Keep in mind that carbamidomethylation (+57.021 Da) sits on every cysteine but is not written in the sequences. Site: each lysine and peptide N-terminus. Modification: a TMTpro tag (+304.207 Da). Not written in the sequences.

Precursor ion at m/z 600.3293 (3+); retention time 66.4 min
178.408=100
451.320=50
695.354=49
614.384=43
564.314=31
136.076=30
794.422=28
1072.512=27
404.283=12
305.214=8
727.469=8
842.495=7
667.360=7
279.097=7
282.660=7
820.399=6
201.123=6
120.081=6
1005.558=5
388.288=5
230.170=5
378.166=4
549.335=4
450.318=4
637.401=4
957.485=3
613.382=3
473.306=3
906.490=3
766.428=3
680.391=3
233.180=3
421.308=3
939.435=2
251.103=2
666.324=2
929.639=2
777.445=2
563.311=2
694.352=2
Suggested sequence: VCMVYDLYK 99%
Modified residues: only the fixed ones; Molecular formula: C70[13C]14H133N13[15N]4O21S2; Theoretical neutral mass: 1797.9654 Da; Bonds covered: 8 of 8; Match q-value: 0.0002; Organism: Homo sapiens; Order taken from the database: none
Marked peaks: y1 (451.320); b3 (695.354); y2 (614.384); b2 (564.314); immonium Y (136.076); b4 (794.422); b6 (1072.512); b1 (404.283); cleaved tag (305.214); y3 (727.469); y4 (842.495); a3 (667.360); YD internal (279.097); y5 (1005.558); VYD internal (378.166); b5 (957.485); a4 (766.428); YD-CO internal (251.103)

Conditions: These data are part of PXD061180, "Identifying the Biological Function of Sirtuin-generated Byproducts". The sample was taken from Homo sapiens. Experimental condition: strain: HCT116; material: cell lysate; extract: soluble fraction after 48-58 °C heat gradient; multiplexed treatments: water control, O-acetyl-ADP-ribose, ADP-ribose, nicotinamide, NAD, AMP (1 mM each). Cleaved with trypsin. Which instrument and fragmentation? Orbitrap Fusion Lumos and HCD.